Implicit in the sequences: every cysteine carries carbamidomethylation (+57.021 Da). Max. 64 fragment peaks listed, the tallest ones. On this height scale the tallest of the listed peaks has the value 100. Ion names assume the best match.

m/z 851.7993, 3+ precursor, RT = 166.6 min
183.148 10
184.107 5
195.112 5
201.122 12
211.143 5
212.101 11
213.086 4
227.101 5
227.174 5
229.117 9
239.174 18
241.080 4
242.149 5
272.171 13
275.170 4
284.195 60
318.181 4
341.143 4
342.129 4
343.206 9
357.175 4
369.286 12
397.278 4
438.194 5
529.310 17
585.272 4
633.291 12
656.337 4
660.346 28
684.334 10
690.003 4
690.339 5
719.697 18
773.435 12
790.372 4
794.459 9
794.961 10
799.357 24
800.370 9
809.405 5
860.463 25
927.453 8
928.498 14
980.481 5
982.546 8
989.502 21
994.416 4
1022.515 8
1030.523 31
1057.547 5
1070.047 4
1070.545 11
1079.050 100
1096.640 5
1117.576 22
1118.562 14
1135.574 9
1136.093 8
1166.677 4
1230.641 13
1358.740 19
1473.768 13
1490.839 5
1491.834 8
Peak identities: y2 at 272.171 | y3 at 343.206 | y5 at 529.310 | y6 at 660.346 | y7 at 773.435 | y8 at 860.463 | y9 at 989.502 | y11 at 1230.641 | y12 at 1358.740 | y13 at 1473.768 | y18 2+ at 1030.523 | y19 2+ at 1079.050 | b3 at 284.195 | b4 at 397.278 | y19-H2O 2+ at 1070.047 | y19-NH3 2+ at 1070.545 | a4 at 369.286 | internal LP-CO at 183.148 | internal PP at 195.112 | internal SL at 201.122 | internal LP at 211.143 | internal PE at 227.101 | internal IL at 227.174 | internal LQ at 242.149 | internal PEN at 341.143 | internal PPEN at 438.194 | internal PPENFV at 684.334
Peptide call: LGILPPENFVDKLQESLMSVAPR (confidence 99%)
Modified residues: none
Formula: C115H189N29O34S
Precursor error: +3.5 ppm
Cleavages seen: 13 of 22
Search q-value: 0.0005
Protein: 4-aminobutyrate aminotransferase, mitochondrial (Abat, P61922)
Protein positions: 131-153
Protein's organism: Mus musculus
Observed mass: 2552.376 Da
Termini: one end was not made by the enzyme
Order not fixed by the main ion series: L1-I3, P6-V10, L13-Q14, S19-V20, P22-R23

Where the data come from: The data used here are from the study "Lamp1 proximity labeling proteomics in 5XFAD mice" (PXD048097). The biological source of the sample is Mus musculus. Experimental condition: treatment: proximity labeling with Lamp1 bait. Proteolysis was carried out with trypsin. Acquisition: HCD on Q Exactive.